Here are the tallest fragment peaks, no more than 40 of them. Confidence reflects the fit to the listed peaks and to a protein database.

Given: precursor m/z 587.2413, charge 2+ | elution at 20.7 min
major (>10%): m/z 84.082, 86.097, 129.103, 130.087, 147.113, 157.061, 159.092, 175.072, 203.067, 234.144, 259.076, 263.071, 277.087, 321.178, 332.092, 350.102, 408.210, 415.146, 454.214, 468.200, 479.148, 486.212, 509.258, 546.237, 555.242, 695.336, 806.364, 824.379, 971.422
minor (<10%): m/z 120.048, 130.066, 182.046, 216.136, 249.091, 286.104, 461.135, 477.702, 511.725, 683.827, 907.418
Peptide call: SDM[+15.9949]EWTSSSK (99%)
Mods: oxidation on M3
Molecular formula: C47H72N12O21S
Monoisotopic mass: 1172.4656 Da
Error: +2.1 ppm
From protein: Helicase-like transcription factor (HLTF, Q14527)
Organism: Homo sapiens
Measured neutral mass: 1172.468 Da
Identified fragments: 147.113 [y1], 234.144 [y2], 321.178 [y3], 408.210 [y4], 509.258 [y5], 695.336 [y6], 824.379 [y7], 971.422 [y8], 486.212 [y8^2], 203.067 [b2], 350.102 [b3], 479.148 [b4], 129.103 [y1-18], 130.087 [y1-17], 216.136 [y2-18], 806.364 [y7-18], 907.418 [y8-64], 454.214 [y8-64^2], 477.702 [y8-17^2], 286.104 [b3-64], 332.092 [b3-18], 415.146 [b4-64], 461.135 [b4-18], 175.072 [a2], 555.242 [parent-64^2], 249.091 [internal M[+15.9949]E-28], 259.076 [internal M[+15.9949]E-18], 263.071 [internal DM[+15.9949]], 277.087 [internal M[+15.9949]E], 84.082 [imm K-17], 159.092 [imm W]

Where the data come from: The sample analysed here came from Homo sapiens. The sample: treatment: SP1 motif DNA; method: label-free. The protease used was trypsin. Spectra were acquired by HCD fragmentation.